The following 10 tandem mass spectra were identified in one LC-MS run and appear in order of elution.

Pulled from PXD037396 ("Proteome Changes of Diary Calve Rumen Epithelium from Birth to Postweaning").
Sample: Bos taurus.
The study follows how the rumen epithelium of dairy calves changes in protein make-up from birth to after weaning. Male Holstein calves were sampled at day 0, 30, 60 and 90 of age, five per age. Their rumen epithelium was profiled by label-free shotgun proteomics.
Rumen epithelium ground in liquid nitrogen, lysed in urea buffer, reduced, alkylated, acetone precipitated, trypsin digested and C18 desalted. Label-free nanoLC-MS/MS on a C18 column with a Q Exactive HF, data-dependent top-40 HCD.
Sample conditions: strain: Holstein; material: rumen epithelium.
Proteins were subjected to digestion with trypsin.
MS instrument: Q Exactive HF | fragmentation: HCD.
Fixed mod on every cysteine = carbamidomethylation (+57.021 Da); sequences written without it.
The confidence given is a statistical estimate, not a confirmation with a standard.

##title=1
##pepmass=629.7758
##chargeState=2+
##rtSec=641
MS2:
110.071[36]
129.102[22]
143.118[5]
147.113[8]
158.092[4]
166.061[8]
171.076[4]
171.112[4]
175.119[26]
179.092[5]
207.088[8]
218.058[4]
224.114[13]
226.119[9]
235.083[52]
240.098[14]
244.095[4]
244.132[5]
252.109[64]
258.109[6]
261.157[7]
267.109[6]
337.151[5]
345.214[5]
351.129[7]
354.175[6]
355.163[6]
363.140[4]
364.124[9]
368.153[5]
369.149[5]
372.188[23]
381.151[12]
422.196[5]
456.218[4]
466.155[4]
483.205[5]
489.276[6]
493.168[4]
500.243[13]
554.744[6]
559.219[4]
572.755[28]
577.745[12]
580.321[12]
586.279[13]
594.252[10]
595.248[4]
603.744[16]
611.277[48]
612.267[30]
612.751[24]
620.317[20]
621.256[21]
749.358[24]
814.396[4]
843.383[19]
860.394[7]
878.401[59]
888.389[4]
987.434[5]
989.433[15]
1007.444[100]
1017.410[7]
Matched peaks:
mz,ion
175.119,y1 +R
489.276,y4 +NSL
620.317,y5 +M
749.358,y6 +E
878.401,y7 +E
1007.444,y8 +E
572.755,y9^2 +H
252.109,b2 +NH
381.151,b3 +E
158.092,y1-NH3
860.394,y7-H2O
989.433,y8-H2O
235.083,b2-NH3
363.140,b3-H2O
364.124,b3-NH3
493.168,b4-NH3
224.114,a2
267.109,int HE
110.071,immonium H
Top hit: NHEEEMNSLR
Confidence: firm, 98%
Close rivals: n/a
Modifications: none | Calculated monoisotopic mass: 1257.5408 Da | Precursor error: -3.0 ppm

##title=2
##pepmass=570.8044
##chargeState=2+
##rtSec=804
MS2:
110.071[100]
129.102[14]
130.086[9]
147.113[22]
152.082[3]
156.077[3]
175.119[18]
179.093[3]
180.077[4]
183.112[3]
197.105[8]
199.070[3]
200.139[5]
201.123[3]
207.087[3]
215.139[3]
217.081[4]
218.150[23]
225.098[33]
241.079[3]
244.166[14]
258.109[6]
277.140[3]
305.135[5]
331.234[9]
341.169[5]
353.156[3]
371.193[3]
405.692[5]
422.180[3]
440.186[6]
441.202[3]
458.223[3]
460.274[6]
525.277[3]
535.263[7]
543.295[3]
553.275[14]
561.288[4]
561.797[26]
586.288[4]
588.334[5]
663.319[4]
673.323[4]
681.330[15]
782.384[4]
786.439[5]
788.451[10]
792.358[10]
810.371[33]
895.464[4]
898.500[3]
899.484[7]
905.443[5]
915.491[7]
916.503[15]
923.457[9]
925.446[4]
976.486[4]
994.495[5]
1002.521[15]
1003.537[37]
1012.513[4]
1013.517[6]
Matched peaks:
mz,ion
147.113,y1 +K
218.150,y2 +A
331.234,y3 +L
460.274,y4 +E
588.334,y5 +Q
788.451,y7 +SL
916.503,y8 +Q
1003.537,y9 +S
225.098,b2 +HS
353.156,b3 +Q
440.186,b4 +S
553.275,b5 +L
277.140,b5^2
681.330,b6 +Q
341.169,b6^2
810.371,b7 +E
405.692,b7^2
923.457,b8 +L
994.495,b9 +A
129.102,y1-H2O
130.086,y1-NH3
200.139,y2-H2O
201.123,y2-NH3
898.500,y8-H2O
899.484,y8-NH3
207.087,b2-H2O
422.180,b4-H2O
535.263,b5-H2O
663.319,b6-H2O
792.358,b7-H2O
905.443,b8-H2O
976.486,b9-H2O
197.105,a2
525.277,a5
782.384,a7
895.464,a8
561.797,prec-H2O^2
258.109,int QE
371.193,int LQE
458.223,int SLQE
110.071,immonium H
Top hit: HSQSLQELAK
Confidence: firm, 99%
Close rivals: n/a
Modifications: none | Calculated monoisotopic mass: 1139.5935 Da | Precursor error: +0.7 ppm

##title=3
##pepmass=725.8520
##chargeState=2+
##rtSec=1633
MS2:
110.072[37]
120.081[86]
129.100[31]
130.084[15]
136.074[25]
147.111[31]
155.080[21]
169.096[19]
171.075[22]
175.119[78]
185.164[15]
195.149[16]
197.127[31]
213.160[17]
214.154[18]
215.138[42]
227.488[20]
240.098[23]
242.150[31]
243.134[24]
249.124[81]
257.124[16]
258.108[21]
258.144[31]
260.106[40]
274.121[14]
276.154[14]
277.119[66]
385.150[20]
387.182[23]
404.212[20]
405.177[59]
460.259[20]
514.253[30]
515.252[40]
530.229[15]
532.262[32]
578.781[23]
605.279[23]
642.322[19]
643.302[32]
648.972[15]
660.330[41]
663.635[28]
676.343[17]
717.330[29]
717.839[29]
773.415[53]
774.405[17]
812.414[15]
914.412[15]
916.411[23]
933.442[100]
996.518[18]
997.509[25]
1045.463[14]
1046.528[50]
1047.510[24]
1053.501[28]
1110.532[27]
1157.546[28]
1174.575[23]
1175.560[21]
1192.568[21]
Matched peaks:
mz,ion
147.111,y1 +K
276.154,y2 +E
404.212,y3 +Q
532.262,y4 +Q
660.330,y5 +Q
773.415,y6 +L
933.442,y7 +C
1046.528,y8 +L
1174.575,y9 +Q
277.119,b2 +FE
405.177,b3 +Q
1047.510,b8
1175.560,b9 +Q
129.100,y1-H2O
130.084,y1-NH3
258.144,y2-H2O
387.182,y3-NH3
514.253,y4-H2O
515.252,y4-NH3
642.322,y5-H2O
643.302,y5-NH3
916.411,y7-NH3
1157.546,b9-H2O
249.124,a2
717.330,prec-NH3^2
214.154,int QL-CO
240.098,int EQ-H2O
242.150,int QL
257.124,int QQ
258.108,int EQ
274.121,int LC
120.081,immonium F
Top hit: FEQLCLQQQEK
Confidence: firm, 99%
Close rivals: n/a
Modifications: only the fixed ones | Calculated monoisotopic mass: 1449.6922 Da | Precursor error: -1.9 ppm

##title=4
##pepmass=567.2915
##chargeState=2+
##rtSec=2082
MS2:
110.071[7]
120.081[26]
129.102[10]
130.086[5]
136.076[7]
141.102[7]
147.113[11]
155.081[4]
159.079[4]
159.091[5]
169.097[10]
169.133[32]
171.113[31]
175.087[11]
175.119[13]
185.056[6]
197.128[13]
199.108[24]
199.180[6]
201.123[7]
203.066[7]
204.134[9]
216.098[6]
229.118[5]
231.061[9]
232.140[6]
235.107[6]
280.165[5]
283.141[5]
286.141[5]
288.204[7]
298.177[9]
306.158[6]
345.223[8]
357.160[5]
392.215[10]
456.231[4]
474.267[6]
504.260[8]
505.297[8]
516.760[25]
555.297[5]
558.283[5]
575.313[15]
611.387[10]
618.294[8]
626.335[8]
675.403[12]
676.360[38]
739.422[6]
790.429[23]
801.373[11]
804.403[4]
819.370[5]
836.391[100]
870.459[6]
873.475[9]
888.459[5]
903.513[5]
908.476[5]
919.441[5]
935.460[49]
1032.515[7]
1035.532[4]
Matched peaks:
mz,ion
147.113,y1 +K
392.215,y4 +SSA
505.297,y5 +I
675.403,y7 +GI
790.429,y8 +D
903.513,y9 +I
231.061,b2 +DD
129.102,y1-H2O
130.086,y1-NH3
201.123,y2-NH3
203.066,a2
558.283,prec-H2O^2
Top hit: DDIDGIISSAK
Confidence: good, 90%
Close rivals: n/a
Modifications: none | Calculated monoisotopic mass: 1132.5612 Da | Precursor error: +6.4 ppm

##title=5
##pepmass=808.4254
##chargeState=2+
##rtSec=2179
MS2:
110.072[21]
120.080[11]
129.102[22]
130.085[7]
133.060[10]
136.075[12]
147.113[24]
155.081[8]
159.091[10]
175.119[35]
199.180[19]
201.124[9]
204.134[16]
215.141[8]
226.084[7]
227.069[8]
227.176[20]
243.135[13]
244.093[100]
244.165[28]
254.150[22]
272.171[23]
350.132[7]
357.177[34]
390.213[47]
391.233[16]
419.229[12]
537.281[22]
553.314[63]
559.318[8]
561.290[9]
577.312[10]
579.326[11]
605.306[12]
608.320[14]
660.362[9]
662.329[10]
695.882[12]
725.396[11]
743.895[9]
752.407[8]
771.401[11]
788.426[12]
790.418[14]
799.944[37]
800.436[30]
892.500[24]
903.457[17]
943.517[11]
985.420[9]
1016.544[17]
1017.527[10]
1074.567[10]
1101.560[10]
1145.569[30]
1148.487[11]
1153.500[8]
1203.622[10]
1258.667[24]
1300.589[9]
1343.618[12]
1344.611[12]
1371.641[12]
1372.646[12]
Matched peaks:
mz,ion
147.113,y1 +K
559.318,y5
660.362,y6 +T
788.426,y7 +Q
903.457,y8 +D
1016.544,y9 +L
1145.569,y10 +E
1258.667,y11 +I
244.093,b2 +DQ
357.177,b3 +I
129.102,y1-H2O
130.085,y1-NH3
771.401,y7-NH3
226.084,b2-H2O
227.069,b2-NH3
Top hit: DQIIELDQTGNQLK via the M+1 peak
Confidence: good, 90%
Close rivals: n/a
Modifications: none | Calculated monoisotopic mass: 1613.8261 Da

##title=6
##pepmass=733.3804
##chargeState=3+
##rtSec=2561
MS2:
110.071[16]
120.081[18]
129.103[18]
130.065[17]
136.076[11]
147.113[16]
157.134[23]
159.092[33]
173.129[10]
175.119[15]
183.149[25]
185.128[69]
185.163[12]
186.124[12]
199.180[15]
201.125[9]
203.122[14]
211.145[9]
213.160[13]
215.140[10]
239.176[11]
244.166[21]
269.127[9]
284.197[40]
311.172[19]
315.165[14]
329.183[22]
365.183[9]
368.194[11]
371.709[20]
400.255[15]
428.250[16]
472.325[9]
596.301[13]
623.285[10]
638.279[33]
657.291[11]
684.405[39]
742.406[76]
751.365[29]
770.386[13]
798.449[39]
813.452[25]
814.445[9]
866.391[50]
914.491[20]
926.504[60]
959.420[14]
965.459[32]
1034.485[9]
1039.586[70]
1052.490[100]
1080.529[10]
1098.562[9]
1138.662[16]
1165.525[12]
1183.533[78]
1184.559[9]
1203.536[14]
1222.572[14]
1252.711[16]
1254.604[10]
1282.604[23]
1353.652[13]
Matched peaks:
mz,ion
147.113,y1 +K
742.406,y7
371.709,y7^2
813.452,y8 +A
914.491,y9 +T
657.291,b5
770.386,b6 +I
1098.562,b9 +QLS
129.103,y1-H2O
1080.529,b9-H2O
110.071,immonium H
120.081,immonium F
159.092,immonium W
Top hit: FKEDHIQLSWTAPGNVLDK
Confidence: good, 90%
Close rivals: n/a
Modifications: none | Calculated monoisotopic mass: 2197.1168 Da | Precursor error: +1.2 ppm

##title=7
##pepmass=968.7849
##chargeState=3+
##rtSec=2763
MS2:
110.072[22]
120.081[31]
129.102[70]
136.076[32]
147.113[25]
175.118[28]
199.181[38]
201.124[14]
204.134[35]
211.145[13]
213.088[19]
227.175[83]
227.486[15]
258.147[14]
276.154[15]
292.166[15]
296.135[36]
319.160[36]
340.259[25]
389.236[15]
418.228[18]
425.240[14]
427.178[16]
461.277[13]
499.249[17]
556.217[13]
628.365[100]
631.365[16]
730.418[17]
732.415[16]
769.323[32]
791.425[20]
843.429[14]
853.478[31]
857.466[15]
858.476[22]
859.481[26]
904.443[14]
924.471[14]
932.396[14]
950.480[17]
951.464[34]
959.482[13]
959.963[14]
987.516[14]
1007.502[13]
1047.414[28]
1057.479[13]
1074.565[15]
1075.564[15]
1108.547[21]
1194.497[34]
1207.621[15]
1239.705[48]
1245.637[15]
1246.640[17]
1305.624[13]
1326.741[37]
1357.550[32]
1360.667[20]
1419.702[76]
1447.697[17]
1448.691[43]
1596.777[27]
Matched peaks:
mz,ion
147.113,y1 +K
204.134,y2 +G
319.160,y3 +D
418.228,y4 +V
628.365,y6 +PL
791.425,y7 +Y
1007.502,y9 +SE
1108.547,y10 +T
1207.621,y11 +V
1419.702,y13 +PD
296.135,b3 +GTH
427.178,b4 +M
556.217,b5 +E
769.323,b7 +NV
932.396,b8 +Y
1047.414,b9 +D
1194.497,b10 +F
1357.550,b11 +Y
1057.479,b18^2
129.102,y1-H2O
1305.624,y12-NH3
201.124,int VT
211.145,int PL
213.088,int PD
292.166,int YK
425.240,int PLVD
110.072,immonium H
120.081,immonium F
136.076,immonium Y
Top hit: GTHMENVYDFYKPDVTSEYPLVDGK
Confidence: firm, 99%
Close rivals: n/a
Modifications: none | Calculated monoisotopic mass: 2903.3324 Da | Precursor error: +0.2 ppm

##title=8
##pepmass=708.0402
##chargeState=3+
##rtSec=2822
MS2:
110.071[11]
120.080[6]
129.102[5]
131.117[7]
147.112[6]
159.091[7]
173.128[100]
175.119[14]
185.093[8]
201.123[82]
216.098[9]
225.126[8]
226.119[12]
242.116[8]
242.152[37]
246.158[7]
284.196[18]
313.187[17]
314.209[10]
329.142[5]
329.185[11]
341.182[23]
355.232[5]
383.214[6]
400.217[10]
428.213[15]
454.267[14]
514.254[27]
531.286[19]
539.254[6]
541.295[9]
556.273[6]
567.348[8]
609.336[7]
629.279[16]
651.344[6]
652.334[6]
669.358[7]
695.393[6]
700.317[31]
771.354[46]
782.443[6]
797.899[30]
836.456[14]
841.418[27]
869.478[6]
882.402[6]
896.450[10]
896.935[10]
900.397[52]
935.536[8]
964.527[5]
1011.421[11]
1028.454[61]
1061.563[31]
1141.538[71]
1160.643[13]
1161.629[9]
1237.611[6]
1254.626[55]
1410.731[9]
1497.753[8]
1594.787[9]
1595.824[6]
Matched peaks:
mz,ion
175.119,y1 +R
246.158,y2 +A
609.336,y5 +YSL
836.456,y7 +NI
935.536,y8 +V
1160.643,y10 +PQ
1410.731,y12-H2O
1595.824,y14-NH3
110.071,immonium H
159.091,immonium W
Top hit: WSVHIAMHPQVNIYSLAR
Confidence: good, 90%
Close rivals: n/a
Modifications: none | Calculated monoisotopic mass: 2121.0942 Da | Precursor error: +2.2 ppm
Looks chimeric with: TVIQSPSGVILQEAADMHAR (3+), giving b2 201.123, b3 314.209, y3 383.214, y4 514.254, y5 629.279, y6 700.317, y7 771.354, b9 869.478, y8 900.397, y9 1028.454, y10 1141.538, y11 1254.626, y14 1497.753

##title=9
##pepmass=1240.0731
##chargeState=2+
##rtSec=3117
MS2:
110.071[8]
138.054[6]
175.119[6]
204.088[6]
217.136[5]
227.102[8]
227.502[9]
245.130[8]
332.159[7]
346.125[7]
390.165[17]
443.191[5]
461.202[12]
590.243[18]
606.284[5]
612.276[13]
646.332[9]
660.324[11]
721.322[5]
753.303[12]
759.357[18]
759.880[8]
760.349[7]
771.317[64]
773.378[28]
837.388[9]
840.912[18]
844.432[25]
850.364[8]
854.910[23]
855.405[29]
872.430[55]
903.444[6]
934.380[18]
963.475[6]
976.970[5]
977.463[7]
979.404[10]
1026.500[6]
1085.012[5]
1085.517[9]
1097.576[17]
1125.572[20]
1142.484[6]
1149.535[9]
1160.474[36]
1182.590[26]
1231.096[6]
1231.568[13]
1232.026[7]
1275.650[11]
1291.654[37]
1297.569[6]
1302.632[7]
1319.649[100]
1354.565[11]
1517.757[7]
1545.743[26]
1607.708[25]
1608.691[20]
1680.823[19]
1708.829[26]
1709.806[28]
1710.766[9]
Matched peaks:
mz,ion
771.317,y6
934.380,y7 +Y
1160.474,y9 +PE
1354.565,y11 +GH
1607.708,y14 +PGV
612.276,b4
759.357,b5 +F
872.430,b6 +L
1026.500,b8 +PG
1125.572,b9 +V
1182.590,b10 +G
1319.649,b11 +H
660.324,b11^2
1545.743,b13 +PE
773.378,b13^2
1708.829,b14 +Y
854.910,b14^2
903.444,b15^2 +P
976.970,b16^2 +F
1085.012,b18^2 +SE
1149.535,b19^2 +E
753.303,y6-H2O
1142.484,y9-H2O
855.405,b6-NH3
1302.632,b11-NH3
844.432,a6
1097.576,a9
1291.654,a11
1517.757,a13
1680.823,a14
1231.568,prec-NH3^2
217.136,int PF-CO
227.102,int PE
245.130,int PF
332.159,int PFS
346.125,int SEE
390.165,int PEY
461.202,int PFSE
590.243,int PFSEE
721.322,int PEYPFS
110.071,immonium H
1085.517,b18^2 M+1
Top hit: RYYEFLPGVGHPEYPFSEEY
Confidence: firm, 99%
Close rivals: n/a
Modifications: none | Calculated monoisotopic mass: 2478.1168 Da | Precursor error: +6.0 ppm

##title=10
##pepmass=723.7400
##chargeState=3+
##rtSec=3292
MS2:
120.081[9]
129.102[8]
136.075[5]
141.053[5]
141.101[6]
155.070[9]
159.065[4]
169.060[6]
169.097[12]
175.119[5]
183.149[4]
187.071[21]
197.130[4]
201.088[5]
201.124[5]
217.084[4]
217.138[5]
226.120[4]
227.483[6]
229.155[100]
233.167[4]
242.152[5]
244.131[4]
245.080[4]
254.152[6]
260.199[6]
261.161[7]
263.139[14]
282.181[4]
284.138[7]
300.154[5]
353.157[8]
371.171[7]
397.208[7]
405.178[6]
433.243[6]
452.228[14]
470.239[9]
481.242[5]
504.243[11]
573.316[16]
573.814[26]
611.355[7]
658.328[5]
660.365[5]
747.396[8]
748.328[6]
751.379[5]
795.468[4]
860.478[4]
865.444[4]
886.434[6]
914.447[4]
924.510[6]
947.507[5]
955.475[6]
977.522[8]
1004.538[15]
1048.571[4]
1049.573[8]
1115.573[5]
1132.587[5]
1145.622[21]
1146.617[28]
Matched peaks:
mz,ion
433.243,y4
660.365,y6 +NL
747.396,y7 +S
860.478,y8 +L
947.507,y9 +S
1004.538,y10 +G
1132.587,y11 +Q
611.355,b6
795.468,b8 +IA
924.510,b9 +E
129.102,y1-H2O
201.124,y2-NH3
1115.573,y11-NH3
481.242,b5-NH3
Top hit: QQLAGLIAELQGSLSNLSQAK
Confidence: good, 90%
Close rivals: n/a
Modifications: none | Calculated monoisotopic mass: 2168.1801 Da | Precursor error: +8.3 ppm